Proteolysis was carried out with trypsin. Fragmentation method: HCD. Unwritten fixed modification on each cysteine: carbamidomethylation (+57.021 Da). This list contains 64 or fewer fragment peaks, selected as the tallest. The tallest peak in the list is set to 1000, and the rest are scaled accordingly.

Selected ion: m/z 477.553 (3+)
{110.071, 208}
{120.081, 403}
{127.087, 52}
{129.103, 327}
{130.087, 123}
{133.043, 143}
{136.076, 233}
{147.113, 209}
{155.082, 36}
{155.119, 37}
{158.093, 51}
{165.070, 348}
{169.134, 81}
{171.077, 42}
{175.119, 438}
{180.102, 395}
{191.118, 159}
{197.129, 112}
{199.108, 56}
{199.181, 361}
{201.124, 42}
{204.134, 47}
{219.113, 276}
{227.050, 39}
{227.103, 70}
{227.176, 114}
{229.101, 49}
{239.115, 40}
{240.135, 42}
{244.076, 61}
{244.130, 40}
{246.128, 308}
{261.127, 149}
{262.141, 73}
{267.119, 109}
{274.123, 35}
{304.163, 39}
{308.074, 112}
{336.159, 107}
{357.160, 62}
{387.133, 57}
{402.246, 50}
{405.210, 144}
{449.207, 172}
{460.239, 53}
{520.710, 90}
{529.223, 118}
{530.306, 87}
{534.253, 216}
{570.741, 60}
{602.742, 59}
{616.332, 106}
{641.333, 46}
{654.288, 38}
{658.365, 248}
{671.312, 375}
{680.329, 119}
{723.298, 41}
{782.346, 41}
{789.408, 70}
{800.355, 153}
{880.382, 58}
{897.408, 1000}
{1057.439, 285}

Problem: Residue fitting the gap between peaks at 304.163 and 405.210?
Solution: The spacing comes out at 101.047. That corresponds to threonine (T), residue mass 101.048.

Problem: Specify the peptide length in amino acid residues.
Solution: 11 residues in total.

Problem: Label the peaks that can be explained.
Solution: 175.119 = y1 +R, 304.163 = y2 +E, 405.210 = y3 +T, 534.253 = y4 +E, 671.312 = y5 +H, 336.159 = y5^2+, 800.355 = y6 +E, 1057.439 = y8 +CP, 529.223 = y8^2+, 602.742 = y9^2+ +M(ox), 227.176 = b2 +IL, 449.207 = b7^2+, 158.093 = y1-NH3, 654.288 = y5-NH3, 782.346 = y6-H2O, 880.382 = y7-NH3, 520.710 = y8-NH3^2+, 570.741 = y9-CH4SO^2+, 199.181 = a2, 199.108 = int. PE-CO, 227.103 = int. PE, 261.127 = int. LM(ox), 308.074 = int. M(ox)C, 387.133 = int. CPE, 723.298 = int. PEHETE, 110.071 = imm H, 133.043 = imm C(cam)

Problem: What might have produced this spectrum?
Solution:
1) ILM(ox)CPEHETER 0.99

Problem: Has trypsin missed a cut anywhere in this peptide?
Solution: No missed cleavages.

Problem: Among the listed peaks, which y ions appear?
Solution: y1, y2, y3, y4, y5, y6, y8 and y9.

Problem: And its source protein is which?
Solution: E3 ubiquitin-protein ligase TRIM36 (TRIM36, Q9NQ86), residues 209 to 219.

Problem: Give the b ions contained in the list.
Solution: b2 and b7.